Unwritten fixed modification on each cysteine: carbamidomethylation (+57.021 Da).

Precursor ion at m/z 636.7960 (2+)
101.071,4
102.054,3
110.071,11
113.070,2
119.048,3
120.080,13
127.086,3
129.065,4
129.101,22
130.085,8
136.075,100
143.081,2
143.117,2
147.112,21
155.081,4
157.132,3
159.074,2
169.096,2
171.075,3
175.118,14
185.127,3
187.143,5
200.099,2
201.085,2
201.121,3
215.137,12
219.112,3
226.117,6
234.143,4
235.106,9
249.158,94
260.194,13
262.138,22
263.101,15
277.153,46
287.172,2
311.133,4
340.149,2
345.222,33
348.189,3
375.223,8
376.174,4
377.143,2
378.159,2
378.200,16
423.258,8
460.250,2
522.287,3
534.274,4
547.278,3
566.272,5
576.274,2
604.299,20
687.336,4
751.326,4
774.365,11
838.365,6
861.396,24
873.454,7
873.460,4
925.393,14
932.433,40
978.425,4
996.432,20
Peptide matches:
  YLASSM(ox)GSDGIR	99%
Modified residues: oxidation on M6
Formula: C52H85N15O20S
Calculated monoisotopic mass: 1271.5816 Da
Precursor error: -3.3 ppm
Neutral mass: 1271.577 Da
Stretches of unproven order: Y1-L2, G10-I11
Labelled peaks: 175.118 (y1 +R) | 345.222 (y3 +GI) | 460.250 (y4 +D) | 547.278 (y5 +S) | 604.299 (y6 +G) | 376.174 (y7 2+ +M(ox)) | 838.365 (y8 +S) | 925.393 (y9 +S) | 996.432 (y10 +A) | 277.153 (b2 +YL) | 348.189 (b3 +A) | 687.336 (y7-CH4SO) | 774.365 (y8-CH4SO) | 861.396 (y9-CH4SO) | 932.433 (y10-CH4SO) | 978.425 (y10-H2O) | 249.158 (a2) | 157.132 (int LA-CO) | 159.074 (int AS) | 185.127 (int LA) | 136.075 (imm Y)

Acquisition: The digest was prepared with trypsin. These spectra were measured on Q Exactive. Fragment peaks have been charge-reduced to 1+ wherever their charge could be determined.